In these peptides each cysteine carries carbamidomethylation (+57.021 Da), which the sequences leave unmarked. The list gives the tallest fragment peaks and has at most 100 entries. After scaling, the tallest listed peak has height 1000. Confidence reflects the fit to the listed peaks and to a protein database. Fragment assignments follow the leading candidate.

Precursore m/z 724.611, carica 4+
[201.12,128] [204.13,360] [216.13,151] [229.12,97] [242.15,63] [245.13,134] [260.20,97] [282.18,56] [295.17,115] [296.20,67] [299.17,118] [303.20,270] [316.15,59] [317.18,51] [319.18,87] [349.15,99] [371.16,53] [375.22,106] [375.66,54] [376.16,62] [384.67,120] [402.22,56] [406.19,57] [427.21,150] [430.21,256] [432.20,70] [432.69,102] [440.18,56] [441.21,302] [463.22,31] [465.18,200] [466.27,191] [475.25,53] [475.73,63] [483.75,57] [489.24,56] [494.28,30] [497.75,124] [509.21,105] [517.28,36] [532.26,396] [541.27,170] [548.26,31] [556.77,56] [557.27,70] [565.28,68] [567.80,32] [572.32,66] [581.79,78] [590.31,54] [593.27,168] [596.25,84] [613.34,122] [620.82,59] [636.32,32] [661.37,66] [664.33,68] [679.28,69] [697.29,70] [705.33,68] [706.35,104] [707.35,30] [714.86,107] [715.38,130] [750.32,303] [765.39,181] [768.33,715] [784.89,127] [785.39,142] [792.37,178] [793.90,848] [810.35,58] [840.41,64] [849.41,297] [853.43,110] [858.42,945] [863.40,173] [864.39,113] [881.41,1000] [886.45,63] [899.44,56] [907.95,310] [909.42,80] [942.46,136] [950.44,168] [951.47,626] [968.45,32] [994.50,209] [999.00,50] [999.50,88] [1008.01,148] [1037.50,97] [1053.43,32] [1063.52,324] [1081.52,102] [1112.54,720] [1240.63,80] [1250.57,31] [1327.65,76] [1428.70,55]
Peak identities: internal-LS (201.12), y2 (204.13), internal-SK (216.13), internal-VE (229.12), internal-TSK-H2O (299.17), y3 (303.20), internal-SVE (316.15), internal-TSK (317.18), b6^2 (349.15), b7-H2O^2 (375.66), b7-NH3^2 (376.16), b7^2 (384.67), b8-H2O^2 (432.20), b8-NH3^2 (432.69), b8^2 (441.21), y4 (466.27), b9^2 (497.75), b4 (509.21), b10-H2O^2 (532.26), b10^2 (541.27), y9-NH3^2 (548.26), y9^2 (556.77), b11-H2O^2 (581.79), b5 (596.25), y5 (613.34), y10^2 (620.82), y11^2 (664.33), b6-H2O (679.28), b6 (697.29), y12-NH3^2 (706.35), y12^2 (714.86), b7-H2O (750.32), y13^2 (765.39), b7 (768.33), y14^2 (793.90), internal-PESWFY (810.35), y15-H2O^2 (849.41), y15^2 (858.42), b8-H2O (863.40), b8-NH3 (864.39), b8 (881.41), y7 (886.45), y16-NH3^2 (899.44), y16^2 (907.95), y17-H2O^2 (942.46), y17^2 (951.47), b9 (994.50), y18-H2O^2 (999.00), y18-NH3^2 (999.50), y18^2 (1008.01), b10-H2O (1063.52), b10 (1081.52), y9 (1112.54), y10 (1240.63)
Peptide: NQHESTALLSVEGTTSKPESWFYVGK
Estimated confidence: almost certain
Mods: none; Formula: C129H195N33O43; Explained intensity: 75%; Bond coverage: 19 of 25; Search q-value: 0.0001; Protein: Large ribosomal subunit protein eL33 (PSYICH_LOCUS9454, A0A9P0GG42); Residues: 54-79; Precursor neutral mass: 2894.415 Da

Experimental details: The sample analysed here came from Psylliodes chrysocephalus. Experimental condition: material: whole body, adult females (pool of 4). The proteins underwent trypsin digestion. Recorded with HCD fragmentation (instrument: Q Exactive).